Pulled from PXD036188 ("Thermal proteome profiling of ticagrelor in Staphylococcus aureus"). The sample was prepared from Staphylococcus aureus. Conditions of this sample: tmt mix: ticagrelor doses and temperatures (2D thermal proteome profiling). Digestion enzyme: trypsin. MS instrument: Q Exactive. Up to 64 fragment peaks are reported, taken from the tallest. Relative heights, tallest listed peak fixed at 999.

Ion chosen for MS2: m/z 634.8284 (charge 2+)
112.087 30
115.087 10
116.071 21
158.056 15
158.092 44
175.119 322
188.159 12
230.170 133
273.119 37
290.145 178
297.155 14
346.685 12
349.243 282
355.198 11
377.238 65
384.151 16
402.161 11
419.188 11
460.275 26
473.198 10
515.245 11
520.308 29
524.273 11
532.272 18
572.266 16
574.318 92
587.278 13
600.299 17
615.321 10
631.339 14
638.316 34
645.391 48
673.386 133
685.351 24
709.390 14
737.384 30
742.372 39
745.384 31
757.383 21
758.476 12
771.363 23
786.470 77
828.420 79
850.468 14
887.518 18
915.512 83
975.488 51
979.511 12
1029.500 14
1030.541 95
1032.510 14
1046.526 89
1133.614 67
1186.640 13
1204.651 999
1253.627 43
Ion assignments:
mz,ion
175.12,y1 +R
290.15,y2 +D
419.19,y3 +E
532.27,y4 +L
631.34,y5 +V
745.38,y6 +N
377.24,b1 +(tmt)-F
524.27,b2 +M(ox)
638.32,b3 +N
737.38,b4 +V
850.47,b5 +L
979.51,b6 +E
158.09,y1-NH3
273.12,y2-NH3
402.16,y3-NH3
515.25,y4-NH3
828.42,y7-CH4SO
460.28,b2-CH4SO
574.32,b3-CH4SO
673.39,b4-CH4SO
786.47,b5-CH4SO
915.51,b6-CH4SO
1030.54,b7-CH4SO
349.24,a1
709.39,a4
112.09,imm(R-NH3)
230.17,intact tag
Sequence: (tmt)-FM(ox)NVLEDR
Confidence: 0.99
Mods: a TMT 6/10/11-plex tag on the N-terminus and oxidation on M2
Elemental formula: C52[13C]4H90N13[15N]O17S
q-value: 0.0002
Measured neutral mass: 1267.642 Da
Stretches of unproven order: none